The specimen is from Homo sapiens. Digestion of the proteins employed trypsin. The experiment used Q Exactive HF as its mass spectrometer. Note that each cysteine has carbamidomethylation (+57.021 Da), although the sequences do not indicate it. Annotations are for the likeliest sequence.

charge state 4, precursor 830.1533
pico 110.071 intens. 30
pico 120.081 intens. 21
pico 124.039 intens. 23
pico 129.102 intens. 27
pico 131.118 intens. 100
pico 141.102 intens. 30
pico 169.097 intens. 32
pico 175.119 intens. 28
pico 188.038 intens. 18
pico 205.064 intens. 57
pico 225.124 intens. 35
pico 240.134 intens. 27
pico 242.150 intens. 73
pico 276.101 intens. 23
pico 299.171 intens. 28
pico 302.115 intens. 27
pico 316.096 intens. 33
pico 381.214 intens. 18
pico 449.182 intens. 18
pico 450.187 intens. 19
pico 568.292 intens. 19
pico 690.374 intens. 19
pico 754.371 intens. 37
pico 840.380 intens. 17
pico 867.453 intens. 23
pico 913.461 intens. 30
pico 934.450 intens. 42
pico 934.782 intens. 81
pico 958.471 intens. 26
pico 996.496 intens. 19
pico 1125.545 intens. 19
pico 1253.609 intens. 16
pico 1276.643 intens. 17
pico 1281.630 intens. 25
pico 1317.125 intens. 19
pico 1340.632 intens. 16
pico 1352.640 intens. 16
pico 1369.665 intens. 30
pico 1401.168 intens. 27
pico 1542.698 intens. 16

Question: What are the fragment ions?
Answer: 175.119 [y1]; 568.292 [y4]; 754.371 [y5]; 867.453 [y6]; 996.496 [y7]; 1125.545 [y8]; 1253.609 [y9]; 1340.632 [y10]; 1542.698 [y12]; 840.380 [y13++]; 1281.630 [y22++]; 1317.125 [y23++]; 1352.640 [y24++]; 1401.168 [y25++]; 934.450 [y25+++]; 242.150 [b2]; 299.171 [b3]; 690.374 [y5-CH4SO]; 225.124 [b2-NH3]; 141.102 [internal-AP-CO]; 169.097 [internal-AP]; 205.064 [internal-GM[Oxidation]]; 240.134 [internal-APA]; 276.101 [internal-GM[Oxidation]A]; 110.071 [immonium H]; 120.081 [immonium F]; 934.782 [y25+++ isotope]

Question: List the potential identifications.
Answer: LQGM[Oxidation]APAAGADLDKIGLHSDSQEELWM[Oxidation]FVR
Estimated confidence: almost certain, 99%

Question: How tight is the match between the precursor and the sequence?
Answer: The calculated m/z is 830.1537, so the error is -0.5 ppm.

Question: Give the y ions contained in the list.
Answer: y1, y4, y5, y6, y7, y8, y9, y10, y12, y13, y22, y23, y24 and y25.